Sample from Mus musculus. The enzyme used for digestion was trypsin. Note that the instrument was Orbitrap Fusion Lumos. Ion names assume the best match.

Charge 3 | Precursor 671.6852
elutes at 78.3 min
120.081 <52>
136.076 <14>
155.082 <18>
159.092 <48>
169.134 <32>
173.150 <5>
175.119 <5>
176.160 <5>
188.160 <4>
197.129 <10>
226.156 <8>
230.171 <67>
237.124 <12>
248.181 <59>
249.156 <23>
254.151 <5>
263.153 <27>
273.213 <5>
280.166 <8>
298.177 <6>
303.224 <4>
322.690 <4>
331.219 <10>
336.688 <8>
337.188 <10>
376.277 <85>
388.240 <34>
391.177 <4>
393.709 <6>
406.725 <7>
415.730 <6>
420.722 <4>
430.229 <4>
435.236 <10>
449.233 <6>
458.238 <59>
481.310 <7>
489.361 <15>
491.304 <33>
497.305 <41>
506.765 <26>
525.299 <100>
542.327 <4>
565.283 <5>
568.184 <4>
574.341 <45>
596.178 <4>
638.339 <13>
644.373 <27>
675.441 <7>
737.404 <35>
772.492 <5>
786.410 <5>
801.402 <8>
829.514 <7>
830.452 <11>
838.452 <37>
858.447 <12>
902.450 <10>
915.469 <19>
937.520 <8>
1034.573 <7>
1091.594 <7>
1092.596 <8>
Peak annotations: b3 (525.299), y1 (376.277), cleaved tag (230.171), b6++ (458.238), imm. F (120.081), imm. W (159.092), y3-CH4SO (574.341), a3 (497.305), y5-CH4SO (838.452), y4-CH4SO (737.404), b2 (388.240), y2 (491.304), int PV-CO (169.134), b3++ (263.153), b7++ (506.765), b6 (915.469), int GP (155.082), imm. Y (136.076), y3 (638.339), b5 (858.447), a5 (830.452), b1 (331.219), int PV (197.129), y5 (902.450), int PVT-H2O (280.166), y8-CH4SO isotope (1092.596), y4 (801.402), y6-CH4SO (937.520), b4++ (336.688), y8-CH4SO (1091.594), y7-CH4SO (1034.573), int PVT (298.177), b6-H2O++ (449.233), b3-H2O++ (254.151), a1 (303.224), int FWG (391.177), b5-H2O++ (420.722)
Best candidate: (+229.16)-TGHFWGPVTYM(+15.99)DK(+229.16)
How sure: 99%
PTMs: a TMT 6/10/11-plex tag on the N-terminus, oxidation on M11 and a TMT 6/10/11-plex tag on K13
Error: +5.3 ppm
Cleavages seen: 12 of 12
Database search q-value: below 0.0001
Source protein: Isoform 3 of Mitochondrial adenyl nucleotide antiporter SLC25A25 (Slc25a25, A2ASZ8-3)
Protein positions: 161-173
Measured neutral mass: 2012.034 Da